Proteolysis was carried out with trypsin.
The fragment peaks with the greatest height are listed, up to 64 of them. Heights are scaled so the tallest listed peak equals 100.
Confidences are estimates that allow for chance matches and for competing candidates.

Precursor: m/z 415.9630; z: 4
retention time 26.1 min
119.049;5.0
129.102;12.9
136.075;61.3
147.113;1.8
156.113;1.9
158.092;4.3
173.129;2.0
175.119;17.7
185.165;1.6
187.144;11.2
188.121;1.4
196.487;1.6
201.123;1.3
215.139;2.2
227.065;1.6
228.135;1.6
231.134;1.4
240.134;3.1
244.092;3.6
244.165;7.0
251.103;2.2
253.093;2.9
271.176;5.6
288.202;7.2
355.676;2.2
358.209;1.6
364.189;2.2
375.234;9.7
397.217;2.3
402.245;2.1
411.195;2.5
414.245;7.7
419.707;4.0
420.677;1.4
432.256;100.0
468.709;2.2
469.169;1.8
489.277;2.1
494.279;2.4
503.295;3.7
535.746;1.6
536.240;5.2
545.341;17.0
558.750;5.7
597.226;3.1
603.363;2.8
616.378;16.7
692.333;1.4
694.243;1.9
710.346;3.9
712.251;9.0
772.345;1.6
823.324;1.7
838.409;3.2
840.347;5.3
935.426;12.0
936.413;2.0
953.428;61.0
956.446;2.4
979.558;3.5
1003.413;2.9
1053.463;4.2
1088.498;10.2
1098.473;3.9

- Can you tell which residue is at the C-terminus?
  Arginine (R).

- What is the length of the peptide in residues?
  14 residues long.

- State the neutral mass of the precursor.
  (m/z − 1.00728) × 4 = 1659.823 Da.

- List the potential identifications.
  1. LKDHTDQDYLGSLR, probability 98%

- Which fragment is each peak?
  432.256 = y4+ | 136.075 = immonium Y | 953.428 = b8+ | 175.119 = y1+ | 545.341 = y5+ | 935.426 = b8-H2O+ | 375.234 = y3+ | 414.245 = y4-H2O+ | 288.202 = y2+ | 558.750 = b9++ | 271.176 = y2-NH3+ | 158.092 = y1-NH3+ | 419.707 = b7++ | 710.346 = b6+ | 244.092 = int. DQ | 838.409 = b7+ | 253.093 = int. DH | 411.195 = b7-NH3++ | 355.676 = b6++ | 468.709 = b8-NH3++ | 936.413 = b8-NH3+ | 173.129 = int. SL-CO | 469.169 = int. DHTD | 358.209 = y3-NH3+ | 692.333 = b6-H2O+ | 188.121 = y3++ | 201.123 = int. SL